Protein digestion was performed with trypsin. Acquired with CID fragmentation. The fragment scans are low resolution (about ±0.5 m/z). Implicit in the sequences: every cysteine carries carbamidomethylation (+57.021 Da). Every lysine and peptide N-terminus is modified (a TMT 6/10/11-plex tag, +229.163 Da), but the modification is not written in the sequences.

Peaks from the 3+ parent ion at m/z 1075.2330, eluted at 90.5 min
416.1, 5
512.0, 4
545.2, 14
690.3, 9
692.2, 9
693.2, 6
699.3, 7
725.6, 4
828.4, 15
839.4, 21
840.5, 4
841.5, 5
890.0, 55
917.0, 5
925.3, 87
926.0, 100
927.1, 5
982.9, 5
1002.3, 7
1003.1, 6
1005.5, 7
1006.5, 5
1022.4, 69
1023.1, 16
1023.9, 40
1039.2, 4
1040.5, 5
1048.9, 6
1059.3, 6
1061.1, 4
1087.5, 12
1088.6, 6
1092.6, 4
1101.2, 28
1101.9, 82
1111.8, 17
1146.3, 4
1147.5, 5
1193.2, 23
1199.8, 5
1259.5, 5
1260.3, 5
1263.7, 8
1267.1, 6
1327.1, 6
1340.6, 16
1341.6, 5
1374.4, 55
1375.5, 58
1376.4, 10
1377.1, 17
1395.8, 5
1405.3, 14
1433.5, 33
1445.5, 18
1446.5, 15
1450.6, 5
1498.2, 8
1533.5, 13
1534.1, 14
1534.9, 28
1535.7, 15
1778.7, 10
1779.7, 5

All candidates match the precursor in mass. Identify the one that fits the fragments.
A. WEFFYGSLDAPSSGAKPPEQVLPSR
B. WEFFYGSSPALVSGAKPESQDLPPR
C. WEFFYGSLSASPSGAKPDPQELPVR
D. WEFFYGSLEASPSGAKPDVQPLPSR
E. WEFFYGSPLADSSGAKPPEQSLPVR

A, peptide WEFFYGSLDAPSSGAKPPEQVLPSR. The counts of b and y ions that match are 31 for A, 14 for B, 16 for C, 17 for D and 23 for E.

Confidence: 99%
Peak identities:
926.0  y16++
1101.9  b16++
1022.4  y9
1375.5  b9 iso1
1374.4  b9
890.0  y15++
1433.5  b22++
1193.2  y21++
839.4  b4
1445.5  b10
1377.1  b21++
1111.8  y20++
1340.6  y23++
1446.5  b10 iso1
828.4  y7
545.2  b2
1778.7  y15
690.3  y10++
692.2  b3
1002.3  b5
699.3  y6
1005.5  y9-NH3
1059.3  b6
1327.1  b20++
982.9  y17++
841.5  y14++
1006.5  y9-NH3 iso1
1259.5  b8
1450.6  y11
1779.7  y15 iso1
416.1  b1
840.5  b4 iso1
1092.6  b16-H2O++
1146.3  b7